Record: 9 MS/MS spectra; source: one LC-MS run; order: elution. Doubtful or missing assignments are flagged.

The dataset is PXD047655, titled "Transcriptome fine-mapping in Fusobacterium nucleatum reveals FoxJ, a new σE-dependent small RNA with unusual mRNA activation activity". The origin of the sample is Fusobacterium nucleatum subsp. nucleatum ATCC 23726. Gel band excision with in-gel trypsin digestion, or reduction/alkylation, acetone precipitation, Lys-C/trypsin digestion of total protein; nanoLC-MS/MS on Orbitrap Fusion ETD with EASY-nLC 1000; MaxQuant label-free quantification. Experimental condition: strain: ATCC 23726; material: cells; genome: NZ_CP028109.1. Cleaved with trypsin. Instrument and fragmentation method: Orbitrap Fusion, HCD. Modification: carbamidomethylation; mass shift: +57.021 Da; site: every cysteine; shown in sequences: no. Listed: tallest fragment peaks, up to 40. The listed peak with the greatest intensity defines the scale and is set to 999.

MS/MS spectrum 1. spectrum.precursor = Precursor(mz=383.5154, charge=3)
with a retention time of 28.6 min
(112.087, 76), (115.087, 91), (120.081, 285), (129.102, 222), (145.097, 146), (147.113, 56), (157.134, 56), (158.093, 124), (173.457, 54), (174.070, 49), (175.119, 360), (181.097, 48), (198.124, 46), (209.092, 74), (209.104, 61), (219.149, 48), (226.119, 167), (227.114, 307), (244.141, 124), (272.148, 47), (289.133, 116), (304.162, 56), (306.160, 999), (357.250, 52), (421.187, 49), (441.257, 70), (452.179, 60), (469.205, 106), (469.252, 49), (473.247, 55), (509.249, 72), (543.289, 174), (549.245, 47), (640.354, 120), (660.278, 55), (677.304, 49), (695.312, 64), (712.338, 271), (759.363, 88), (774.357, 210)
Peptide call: MSRPQQDMR (99%)
Modifications: none
Formula: C44H77N17O15S2
Mass error: +1.5 ppm
Bond coverage: 7 of 8
From protein: Septum site-determining protein MinC (HMPREF0397_0240, D5RAK5)
Neutral mass: 1147.524 Da
Residues the ladder does not order: S2-R3
Fragment matches:
(112.087, 76) <immonium R-NH3>, (115.087, 91) <?>, (120.081, 285) <?>, (129.102, 222) <?>, (145.097, 146) <?>, (147.113, 56) <?>, (157.134, 56) <?>, (158.093, 124) <y_1-NH3>, (173.457, 54) <?>, (174.070, 49) <?>, (175.119, 360) <y_1>, (181.097, 48) <?>, (198.124, 46) <internal PQ-CO>, (209.092, 74) <?>, (209.104, 61) <?>, (219.149, 48) <?>, (226.119, 167) <internal PQ>, (227.114, 307) <?>, (244.141, 124) <internal SR>, (272.148, 47) <?>, (289.133, 116) <y_2-NH3>, (304.162, 56) <?>, (306.160, 999) <y_2>, (357.250, 52) <?>, (421.187, 49) <y_3>, (441.257, 70) <?>, (452.179, 60) <?>, (469.205, 106) <internal PQQD>, (469.252, 49) <internal SRPQ>, (473.247, 55) <?>, (509.249, 72) <y_8(2+)>, (543.289, 174) <?>, (549.245, 47) <y_4>, (640.354, 120) <?>, (660.278, 55) <y_5-NH3>, (677.304, 49) <y_5>, (695.312, 64) <?>, (712.338, 271) <?>, (759.363, 88) <?>, (774.357, 210) <y_6>

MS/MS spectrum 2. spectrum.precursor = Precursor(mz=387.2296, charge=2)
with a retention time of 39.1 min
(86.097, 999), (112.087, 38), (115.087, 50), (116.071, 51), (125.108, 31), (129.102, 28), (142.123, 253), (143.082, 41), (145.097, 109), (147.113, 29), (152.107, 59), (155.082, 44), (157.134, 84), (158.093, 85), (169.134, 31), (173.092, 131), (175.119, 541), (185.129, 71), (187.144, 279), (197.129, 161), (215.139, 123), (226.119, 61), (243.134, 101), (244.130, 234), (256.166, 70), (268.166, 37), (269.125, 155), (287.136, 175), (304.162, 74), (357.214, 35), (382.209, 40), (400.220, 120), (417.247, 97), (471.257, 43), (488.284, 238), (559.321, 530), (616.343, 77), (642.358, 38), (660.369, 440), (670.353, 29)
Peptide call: ITAALER (99%)
Modifications: none
Formula: C33H60N10O11
Mass error: +0.4 ppm
Bond coverage: 6 of 6
From protein: Acetyl-coenzyme A carboxylase carboxyl transferase subunit beta (accD, Q8RGA0)
Neutral mass: 772.445 Da
Residues the ladder does not order: none
Fragment matches:
(86.097, 999) <immonium L/I>, (112.087, 38) <immonium R-NH3>, (115.087, 50) <internal AA-CO>, (116.071, 51) <?>, (125.108, 31) <?>, (129.102, 28) <?>, (142.123, 253) <?>, (143.082, 41) <internal AA>, (145.097, 109) <internal TA-CO>, (147.113, 29) <?>, (152.107, 59) <?>, (155.082, 44) <internal TA-H2O>, (157.134, 84) <internal AL-CO>, (158.093, 85) <y_1-NH3>, (169.134, 31) <?>, (173.092, 131) <internal TA>, (175.119, 541) <y_1>, (185.129, 71) <internal AL>, (187.144, 279) <a_2>, (197.129, 161) <b_2-H2O>, (215.139, 123) <b_2>, (226.119, 61) <internal TAA-H2O>, (243.134, 101) <internal LE>, (244.130, 234) <internal TAA>, (256.166, 70) <internal AAL>, (268.166, 37) <b_3-H2O>, (269.125, 155) <?>, (287.136, 175) <y_2-NH3>, (304.162, 74) <y_2>, (357.214, 35) <b_4>, (382.209, 40) <?>, (400.220, 120) <y_3-NH3>, (417.247, 97) <y_3>, (471.257, 43) <y_4-NH3>, (488.284, 238) <y_4>, (559.321, 530) <y_5>, (616.343, 77) <?>, (642.358, 38) <y_6-H2O>, (660.369, 440) <y_6>, (670.353, 29) <?>

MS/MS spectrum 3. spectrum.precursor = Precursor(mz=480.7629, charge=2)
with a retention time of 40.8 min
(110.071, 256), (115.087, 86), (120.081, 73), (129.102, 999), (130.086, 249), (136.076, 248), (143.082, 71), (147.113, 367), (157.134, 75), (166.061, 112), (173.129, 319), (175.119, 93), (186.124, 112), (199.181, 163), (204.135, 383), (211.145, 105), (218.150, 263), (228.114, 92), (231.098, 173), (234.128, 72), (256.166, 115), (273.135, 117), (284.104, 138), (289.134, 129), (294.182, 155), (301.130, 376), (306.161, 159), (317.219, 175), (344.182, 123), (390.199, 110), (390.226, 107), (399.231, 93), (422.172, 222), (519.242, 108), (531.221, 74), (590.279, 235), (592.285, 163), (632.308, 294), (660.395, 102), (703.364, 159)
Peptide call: YHTEILGK (99%)
Modifications: none
Formula: C44H69N11O13
Mass error: +3.8 ppm
Bond coverage: 6 of 7
From protein: Probable D-serine dehydratase (dsdA, Q8RFX6)
Neutral mass: 959.511 Da
Residues the ladder does not order: T3-E4
Fragment matches:
(110.071, 256) <immonium H>, (115.087, 86) <?>, (120.081, 73) <?>, (129.102, 999) <y_1-H2O>, (130.086, 249) <y_1-NH3>, (136.076, 248) <immonium Y>, (143.082, 71) <?>, (147.113, 367) <y_1>, (157.134, 75) <?>, (166.061, 112) <?>, (173.129, 319) <?>, (175.119, 93) <?>, (186.124, 112) <y_2-H2O>, (199.181, 163) <?>, (204.135, 383) <y_2>, (211.145, 105) <?>, (218.150, 263) <?>, (228.114, 92) <?>, (231.098, 173) <?>, (234.128, 72) <?>, (256.166, 115) <?>, (273.135, 117) <a_2>, (284.104, 138) <?>, (289.134, 129) <?>, (294.182, 155) <?>, (301.130, 376) <b_2>, (306.161, 159) <?>, (317.219, 175) <y_3>, (344.182, 123) <internal TEI>, (390.199, 110) <?>, (390.226, 107) <y_7-H2O(2+)>, (399.231, 93) <y_7(2+)>, (422.172, 222) <?>, (519.242, 108) <?>, (531.221, 74) <b_4>, (590.279, 235) <?>, (592.285, 163) <?>, (632.308, 294) <?>, (660.395, 102) <y_6>, (703.364, 159) <?>

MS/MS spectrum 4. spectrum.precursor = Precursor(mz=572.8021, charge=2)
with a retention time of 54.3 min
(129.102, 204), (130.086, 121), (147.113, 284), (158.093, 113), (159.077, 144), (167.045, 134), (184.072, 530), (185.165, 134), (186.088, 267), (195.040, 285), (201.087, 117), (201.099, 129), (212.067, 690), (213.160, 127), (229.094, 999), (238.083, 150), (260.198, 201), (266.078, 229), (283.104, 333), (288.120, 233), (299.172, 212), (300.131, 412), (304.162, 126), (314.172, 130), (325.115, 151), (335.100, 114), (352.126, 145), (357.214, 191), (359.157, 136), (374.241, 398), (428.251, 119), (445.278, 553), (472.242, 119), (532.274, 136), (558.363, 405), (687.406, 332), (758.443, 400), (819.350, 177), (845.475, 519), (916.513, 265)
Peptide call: NNASAEIANLK (99%)
Modifications: none
Formula: C47H81N15O18
Mass error: +1.1 ppm
Bond coverage: 9 of 10
From protein: Serine--tRNA ligase (serS, Q8RH11)
Neutral mass: 1143.590 Da
Residues the ladder does not order: none
Fragment matches:
(129.102, 204) <y_1-H2O>, (130.086, 121) <y_1-NH3>, (147.113, 284) <y_1>, (158.093, 113) <internal NA-CO>, (159.077, 144) <internal AS>, (167.045, 134) <?>, (184.072, 530) <?>, (185.165, 134) <?>, (186.088, 267) <internal NA>, (195.040, 285) <?>, (201.087, 117) <internal AE>, (201.099, 129) <a_2>, (212.067, 690) <b_2-NH3>, (213.160, 127) <?>, (229.094, 999) <b_2>, (238.083, 150) <?>, (260.198, 201) <y_2>, (266.078, 229) <?>, (283.104, 333) <b_3-NH3>, (288.120, 233) <internal SAE>, (299.172, 212) <internal IAN>, (300.131, 412) <b_3>, (304.162, 126) <?>, (314.172, 130) <internal AEI>, (325.115, 151) <?>, (335.100, 114) <?>, (352.126, 145) <?>, (357.214, 191) <y_3-NH3>, (359.157, 136) <internal ASAE>, (374.241, 398) <y_3>, (428.251, 119) <y_4-NH3>, (445.278, 553) <y_4>, (472.242, 119) <?>, (532.274, 136) <?>, (558.363, 405) <y_5>, (687.406, 332) <y_6>, (758.443, 400) <y_7>, (819.350, 177) <?>, (845.475, 519) <y_8>, (916.513, 265) <y_9>

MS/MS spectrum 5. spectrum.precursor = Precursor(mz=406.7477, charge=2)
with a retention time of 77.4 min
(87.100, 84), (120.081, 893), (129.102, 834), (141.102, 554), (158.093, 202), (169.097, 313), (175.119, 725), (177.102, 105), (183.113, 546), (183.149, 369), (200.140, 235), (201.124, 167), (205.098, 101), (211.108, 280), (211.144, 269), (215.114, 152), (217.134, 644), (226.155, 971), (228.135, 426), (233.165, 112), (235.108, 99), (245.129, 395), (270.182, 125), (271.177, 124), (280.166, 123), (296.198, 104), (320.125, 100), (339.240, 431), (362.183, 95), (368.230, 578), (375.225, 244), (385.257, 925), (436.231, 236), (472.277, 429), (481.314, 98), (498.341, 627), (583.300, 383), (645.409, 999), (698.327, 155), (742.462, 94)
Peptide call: LNLPKLD (80%) / NIIPLDK (10%)
More than one sequence is compatible with the scan.
Neutral mass: 811.481 Da
Fragment matches for the first candidate:
(87.100, 84) <?>, (120.081, 893) <?>, (129.102, 834) <?>, (141.102, 554) <?>, (158.093, 202) <?>, (169.097, 313) <?>, (175.119, 725) <?>, (177.102, 105) <?>, (183.113, 546) <?>, (183.149, 369) <?>, (200.140, 235) <a_2>, (201.124, 167) <?>, (205.098, 101) <?>, (211.108, 280) <b_2-NH3>, (211.144, 269) <?>, (215.114, 152) <?>, (217.134, 644) <?>, (226.155, 971) <?>, (228.135, 426) <b_2>, (233.165, 112) <?>, (235.108, 99) <?>, (245.129, 395) <?>, (270.182, 125) <?>, (271.177, 124) <?>, (280.166, 123) <?>, (296.198, 104) <?>, (320.125, 100) <?>, (339.240, 431) <?>, (362.183, 95) <?>, (368.230, 578) <?>, (375.225, 244) <y_3>, (385.257, 925) <?>, (436.231, 236) <?>, (472.277, 429) <y_4>, (481.314, 98) <?>, (498.341, 627) <?>, (583.300, 383) <?>, (645.409, 999) <?>, (698.327, 155) <?>, (742.462, 94) <?>
Likely co-fragmented peptide: APFLPIR (2+, m/z 407.25): b_2 (169.097) | y_1 (175.119) | y_3 (385.257) | y_4 (498.341) | y_5 (645.409) | y_6 (742.462)

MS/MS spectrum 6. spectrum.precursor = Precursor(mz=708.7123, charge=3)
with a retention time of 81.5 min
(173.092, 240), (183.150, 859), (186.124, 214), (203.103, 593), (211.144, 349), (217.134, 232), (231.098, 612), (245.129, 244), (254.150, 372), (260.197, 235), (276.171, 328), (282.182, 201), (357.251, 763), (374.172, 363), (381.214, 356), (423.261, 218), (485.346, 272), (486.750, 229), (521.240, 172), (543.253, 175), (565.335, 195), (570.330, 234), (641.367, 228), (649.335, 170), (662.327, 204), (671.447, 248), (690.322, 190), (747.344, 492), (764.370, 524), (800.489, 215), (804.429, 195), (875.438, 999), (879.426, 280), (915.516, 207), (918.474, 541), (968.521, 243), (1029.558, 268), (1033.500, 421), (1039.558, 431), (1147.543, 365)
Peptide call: EREQFGKPIAFQQAISFK (99%)
Modifications: none
Formula: C98H150N26O27
Mass error: -0.6 ppm
Bond coverage: 9 of 17
From protein: Rubredoxin (bcd, D5RDA0)
Neutral mass: 2123.115 Da
Residues the ladder does not order: E1-Q4, F11-Q13, A14-I15, S16-K18
Fragment matches:
(173.092, 240) <?>, (183.150, 859) <?>, (186.124, 214) <?>, (203.103, 593) <?>, (211.144, 349) <?>, (217.134, 232) <?>, (231.098, 612) <?>, (245.129, 244) <?>, (254.150, 372) <?>, (260.197, 235) <?>, (276.171, 328) <y_2-H2O>, (282.182, 201) <internal PIA>, (357.251, 763) <?>, (374.172, 363) <b_6(2+)>, (381.214, 356) <y_3>, (423.261, 218) <?>, (485.346, 272) <?>, (486.750, 229) <b_8(2+)>, (521.240, 172) <?>, (543.253, 175) <b_4>, (565.335, 195) <y_5>, (570.330, 234) <?>, (641.367, 228) <?>, (649.335, 170) <?>, (662.327, 204) <a_5>, (671.447, 248) <?>, (690.322, 190) <b_5>, (747.344, 492) <b_6>, (764.370, 524) <?>, (800.489, 215) <?>, (804.429, 195) <y_7-NH3>, (875.438, 999) <b_7>, (879.426, 280) <?>, (915.516, 207) <?>, (918.474, 541) <?>, (968.521, 243) <y_8>, (1029.558, 268) <?>, (1033.500, 421) <?>, (1039.558, 431) <y_9>, (1147.543, 365) <?>

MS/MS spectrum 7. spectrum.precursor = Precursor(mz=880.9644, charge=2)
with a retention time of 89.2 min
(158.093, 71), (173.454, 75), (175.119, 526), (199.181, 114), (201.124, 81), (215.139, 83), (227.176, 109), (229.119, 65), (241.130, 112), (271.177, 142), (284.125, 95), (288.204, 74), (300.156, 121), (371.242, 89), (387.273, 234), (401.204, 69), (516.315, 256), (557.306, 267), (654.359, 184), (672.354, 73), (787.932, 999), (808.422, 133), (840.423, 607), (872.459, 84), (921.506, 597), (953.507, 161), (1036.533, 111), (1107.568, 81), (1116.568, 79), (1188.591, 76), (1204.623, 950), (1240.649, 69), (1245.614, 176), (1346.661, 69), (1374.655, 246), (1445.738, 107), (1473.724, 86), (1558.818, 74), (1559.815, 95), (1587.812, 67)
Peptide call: ADLTRPADIYEEVIR (99%)
Modifications: none
Formula: C77H125N21O26
Mass error: +2.1 ppm
Bond coverage: 13 of 14
From protein: Phenylalanine--tRNA ligase beta subunit (pheT, Q8RHB5)
Neutral mass: 1759.914 Da
Residues the ladder does not order: A1-D2
Fragment matches:
(158.093, 71) <y_1-NH3>, (173.454, 75) <?>, (175.119, 526) <y_1>, (199.181, 114) <?>, (201.124, 81) <internal DL-CO>, (215.139, 83) <internal LT>, (227.176, 109) <?>, (229.119, 65) <internal DL>, (241.130, 112) <?>, (271.177, 142) <y_2-NH3>, (284.125, 95) <internal PAD>, (288.204, 74) <y_2>, (300.156, 121) <b_3>, (371.242, 89) <internal LTR>, (387.273, 234) <y_3>, (401.204, 69) <b_4>, (516.315, 256) <y_4>, (557.306, 267) <b_5>, (654.359, 184) <b_6>, (672.354, 73) <y_11-NH3(2+)>, (787.932, 999) <y_13(2+)>, (808.422, 133) <y_6>, (840.423, 607) <b_8>, (872.459, 84) <prec-NH3(2+)>, (921.506, 597) <y_7>, (953.507, 161) <b_9>, (1036.533, 111) <y_8>, (1107.568, 81) <y_9>, (1116.568, 79) <b_10>, (1188.591, 76) <?>, (1204.623, 950) <y_10>, (1240.649, 69) <?>, (1245.614, 176) <b_11>, (1346.661, 69) <a_12>, (1374.655, 246) <b_12>, (1445.738, 107) <a_13>, (1473.724, 86) <b_13>, (1558.818, 74) <?>, (1559.815, 95) <?>, (1587.812, 67) <?>

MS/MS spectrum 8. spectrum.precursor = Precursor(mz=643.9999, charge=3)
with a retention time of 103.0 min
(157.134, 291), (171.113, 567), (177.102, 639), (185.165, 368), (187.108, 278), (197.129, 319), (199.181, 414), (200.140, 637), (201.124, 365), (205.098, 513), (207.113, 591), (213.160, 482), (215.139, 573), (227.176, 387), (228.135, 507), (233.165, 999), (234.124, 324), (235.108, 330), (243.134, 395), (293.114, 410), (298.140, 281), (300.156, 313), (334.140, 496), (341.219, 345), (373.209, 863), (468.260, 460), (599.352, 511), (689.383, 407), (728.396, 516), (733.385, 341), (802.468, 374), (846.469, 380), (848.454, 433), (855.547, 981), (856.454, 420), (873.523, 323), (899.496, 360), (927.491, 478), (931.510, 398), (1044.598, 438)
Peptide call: LFGFEYEIELSTKPEK (90%)
Modifications: none
Formula: C91H136N18O28
Mass error: +0.4 ppm
Bond coverage: 5 of 15
From protein: Threonine--tRNA ligase (thrS, Q8RFS6)
Neutral mass: 1928.978 Da
Residues the ladder does not order: L1-E7, S11-K13, P14-K16
Fragment matches:
(157.134, 291) <?>, (171.113, 567) <?>, (177.102, 639) <?>, (185.165, 368) <?>, (187.108, 278) <y_3(2+)>, (197.129, 319) <?>, (199.181, 414) <?>, (200.140, 637) <?>, (201.124, 365) <?>, (205.098, 513) <?>, (207.113, 591) <?>, (213.160, 482) <?>, (215.139, 573) <?>, (227.176, 387) <?>, (228.135, 507) <?>, (233.165, 999) <a_2>, (234.124, 324) <?>, (235.108, 330) <?>, (243.134, 395) <?>, (293.114, 410) <?>, (298.140, 281) <?>, (300.156, 313) <?>, (334.140, 496) <internal GFE>, (341.219, 345) <?>, (373.209, 863) <y_3>, (468.260, 460) <?>, (599.352, 511) <?>, (689.383, 407) <y_6>, (728.396, 516) <?>, (733.385, 341) <?>, (802.468, 374) <y_7>, (846.469, 380) <?>, (848.454, 433) <?>, (855.547, 981) <?>, (856.454, 420) <?>, (873.523, 323) <?>, (899.496, 360) <?>, (927.491, 478) <?>, (931.510, 398) <y_8>, (1044.598, 438) <y_9>

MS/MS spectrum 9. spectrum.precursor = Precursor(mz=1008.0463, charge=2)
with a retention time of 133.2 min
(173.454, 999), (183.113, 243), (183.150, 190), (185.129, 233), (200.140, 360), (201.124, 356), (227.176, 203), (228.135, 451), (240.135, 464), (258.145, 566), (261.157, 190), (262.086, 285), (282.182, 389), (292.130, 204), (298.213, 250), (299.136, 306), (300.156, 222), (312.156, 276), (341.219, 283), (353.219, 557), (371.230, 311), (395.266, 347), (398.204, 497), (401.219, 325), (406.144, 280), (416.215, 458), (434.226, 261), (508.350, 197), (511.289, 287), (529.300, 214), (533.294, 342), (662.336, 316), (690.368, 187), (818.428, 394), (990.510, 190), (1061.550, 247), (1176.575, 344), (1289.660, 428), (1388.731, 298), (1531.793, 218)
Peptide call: AVSLIAEVTGGDVLSEVIDK (60%)
Neutral mass: 2014.078 Da
Fragment matches:
(173.454, 999) <?>, (183.113, 243) <?>, (183.150, 190) <?>, (185.129, 233) <?>, (200.140, 360) <?>, (201.124, 356) <?>, (227.176, 203) <?>, (228.135, 451) <?>, (240.135, 464) <b_3-H2O>, (258.145, 566) <b_3>, (261.157, 190) <?>, (262.086, 285) <?>, (282.182, 389) <?>, (292.130, 204) <?>, (298.213, 250) <?>, (299.136, 306) <?>, (300.156, 222) <?>, (312.156, 276) <?>, (341.219, 283) <?>, (353.219, 557) <b_4-H2O>, (371.230, 311) <b_4>, (395.266, 347) <?>, (398.204, 497) <?>, (401.219, 325) <?>, (406.144, 280) <?>, (416.215, 458) <?>, (434.226, 261) <?>, (508.350, 197) <?>, (511.289, 287) <?>, (529.300, 214) <?>, (533.294, 342) <?>, (662.336, 316) <?>, (690.368, 187) <y_6>, (818.428, 394) <?>, (990.510, 190) <?>, (1061.550, 247) <?>, (1176.575, 344) <?>, (1289.660, 428) <?>, (1388.731, 298) <?>, (1531.793, 218) <y_15>
Likely co-fragmented peptide: VSASAVLVLDATAGVEVGTEK (2+, m/z 1008.55): b_5 (416.215) | y_4 (434.226) | y_5 (533.294) | y_6 (662.336) | y_8 (818.428) | y_10 (990.510) | y_11 (1061.550) | y_12 (1176.575) | y_13 (1289.660) | y_14 (1388.731)